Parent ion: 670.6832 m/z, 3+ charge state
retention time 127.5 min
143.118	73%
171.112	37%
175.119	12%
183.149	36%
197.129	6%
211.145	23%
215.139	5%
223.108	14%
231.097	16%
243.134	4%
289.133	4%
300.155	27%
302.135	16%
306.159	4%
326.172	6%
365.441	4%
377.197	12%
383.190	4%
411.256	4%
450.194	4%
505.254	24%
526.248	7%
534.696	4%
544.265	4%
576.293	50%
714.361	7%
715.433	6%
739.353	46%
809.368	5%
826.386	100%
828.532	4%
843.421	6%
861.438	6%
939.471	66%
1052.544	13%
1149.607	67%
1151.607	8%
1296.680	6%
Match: GIELTEAFPIISYAQAMR - 0.99
PTMs: none
Chemical formula: C91H144N22O27S
Calculated monoisotopic mass: 2009.0292 Da
Error: -0.7 ppm
Explained intensity: 91%
Backbone bonds with an ion: 13 of 17
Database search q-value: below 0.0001
Source protein: Aspartate--tRNA(Asp/Asn) ligase (aspS1, Q8DSG3)
Taxon: Streptococcus mutans
Interpreted peaks:
- y1, 175.119
- y2, 306.159
- y3, 377.197
- y4, 505.254
- y5, 576.293
- y6, 739.353
- y7, 826.386
- y8, 939.471
- y9, 1052.544
- y10, 1149.607
- y11, 1296.680
- b2, 171.112
- b3, 300.155
- b7, 714.361
- b8, 861.438
- y2-NH3, 289.133
- y7-NH3, 809.368
- b8-H2O, 843.421
- a2, 143.118
- PI-CO internal, 183.149
- LT-H2O internal, 197.129
- PI internal, 211.145
- LT internal, 215.139
- TE internal, 231.097
- IE internal, 243.134
- TEA internal, 302.135

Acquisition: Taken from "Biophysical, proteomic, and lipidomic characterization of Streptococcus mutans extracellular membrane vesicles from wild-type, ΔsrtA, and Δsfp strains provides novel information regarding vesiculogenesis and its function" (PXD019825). Material from Streptococcus mutans serotype C was analysed. Sample details: material: cytoplasmic membrane; medium: Terleckyj defined medium; genotype: sfp deletion. Digestion enzyme: trypsin. The instrument in this experiment was Q Exactive HF.